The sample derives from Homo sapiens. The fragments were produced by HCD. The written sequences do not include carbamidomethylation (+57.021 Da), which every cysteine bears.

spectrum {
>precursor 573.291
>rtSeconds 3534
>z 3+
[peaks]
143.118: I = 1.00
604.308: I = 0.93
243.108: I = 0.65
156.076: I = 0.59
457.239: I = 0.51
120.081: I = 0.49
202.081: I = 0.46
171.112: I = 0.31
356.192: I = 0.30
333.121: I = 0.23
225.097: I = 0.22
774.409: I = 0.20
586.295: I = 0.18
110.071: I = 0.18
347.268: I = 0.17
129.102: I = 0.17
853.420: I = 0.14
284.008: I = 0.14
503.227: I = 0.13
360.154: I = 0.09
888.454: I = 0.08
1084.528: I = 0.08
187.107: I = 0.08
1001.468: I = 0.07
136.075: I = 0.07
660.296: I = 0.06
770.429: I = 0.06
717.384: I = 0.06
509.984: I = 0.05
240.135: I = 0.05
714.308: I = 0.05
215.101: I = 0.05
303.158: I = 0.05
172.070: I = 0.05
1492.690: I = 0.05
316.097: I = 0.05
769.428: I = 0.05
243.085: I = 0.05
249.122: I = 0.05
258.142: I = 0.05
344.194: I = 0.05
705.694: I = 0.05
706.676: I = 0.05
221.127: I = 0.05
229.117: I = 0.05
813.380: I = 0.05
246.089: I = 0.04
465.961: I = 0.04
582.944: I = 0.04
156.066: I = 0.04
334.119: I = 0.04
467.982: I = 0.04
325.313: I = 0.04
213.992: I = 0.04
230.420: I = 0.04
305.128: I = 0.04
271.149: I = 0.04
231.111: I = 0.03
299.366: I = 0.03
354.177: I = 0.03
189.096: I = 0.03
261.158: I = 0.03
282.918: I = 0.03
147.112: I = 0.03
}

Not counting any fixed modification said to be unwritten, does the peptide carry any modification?
None to report.

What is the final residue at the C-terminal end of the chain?
Histidine (H).

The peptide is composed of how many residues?
Its length is 16 residues.

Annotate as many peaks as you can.
156.08 = y_1+, 243.11 = y_2+, 356.19 = y_3+, 457.24 = y_4+, 604.31 = y_5+, 717.38 = y_6+, 774.41 = y_7+, 888.45 = y_8+, 171.11 = b_2+, 258.14 = b_3+, 503.23 = b_5+, 1001.47 = b_10+, 225.10 = y_2-H2O+, 586.30 = y_5-H2O+, 240.14 = b_3-H2O+, 354.18 = b_4-H2O+, 714.31 = b_7-NH3+, 813.38 = b_8-NH3+, 143.12 = a_2+, 172.07 = int NG, 187.11 = int DV-CO, 202.08 = int SN, 215.10 = int DV, 221.13 = int FT-CO, 229.12 = int LD, 231.11 = int FT-H2O, 246.09 = int NM, 249.12 = int FT, 261.16 = int LF, 333.12 = int SNM, 110.07 = immonium H, 120.08 = immonium F

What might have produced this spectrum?
GISNMLDVNGLFTLSH
Confidence: near certain, 99%
Alternative assignments: none in contention

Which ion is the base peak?
The m/z 143.118 peak is a_2+, meaning the first 2 residues (GI), charge 1+, minus CO.

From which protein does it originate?
Ras suppressor protein 1 (RSU1, Q15404), residues 26 to 41.